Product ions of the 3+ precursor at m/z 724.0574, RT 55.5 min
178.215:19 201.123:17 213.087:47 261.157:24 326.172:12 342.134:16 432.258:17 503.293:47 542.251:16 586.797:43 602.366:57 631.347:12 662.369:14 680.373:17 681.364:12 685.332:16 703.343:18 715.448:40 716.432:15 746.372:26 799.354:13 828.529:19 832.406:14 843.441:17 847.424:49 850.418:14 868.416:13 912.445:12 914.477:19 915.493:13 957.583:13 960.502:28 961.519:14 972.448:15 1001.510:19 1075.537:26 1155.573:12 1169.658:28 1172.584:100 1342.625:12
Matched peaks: 432.26 [y4]; 503.29 [y5 +A]; 602.37 [y6 +V]; 715.45 [y7 +L]; 828.53 [y8 +L]; 957.58 [y9 +E]; 1169.66 [y11 +PD]; 680.37 [b7]; 843.44 [b8 +Y]; 914.48 [b9 +A]; 1001.51 [b10 +S]; 1342.63 [b13 +PDE]; 915.49 [y18-17^2]; 662.37 [b7-18]; 342.13 [int PDE]
Shortlist:
1) VHSVGSLYASPDELLVAVTGR	high
Formula: C96H156N26O31
Monoisotopic mass: 2169.1430 Da
Intensity explained: 37%
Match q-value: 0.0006
Source protein: Uncharacterized protein (I4F81_012194, A0ACC3CIN7)
Precursor neutral mass: 2169.150 Da
Stretches of unproven order: V1-L7, P11-D12, V18-R21

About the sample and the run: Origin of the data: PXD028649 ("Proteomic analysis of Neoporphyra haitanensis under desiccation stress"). The material is from Pyropia haitanensis. The sample: material: thalli; treatment: desiccation to 5% relative water content. The peptides come from proteins digested with trypsin. Instrument used: Orbitrap Fusion Lumos. Fragmentation used: HCD.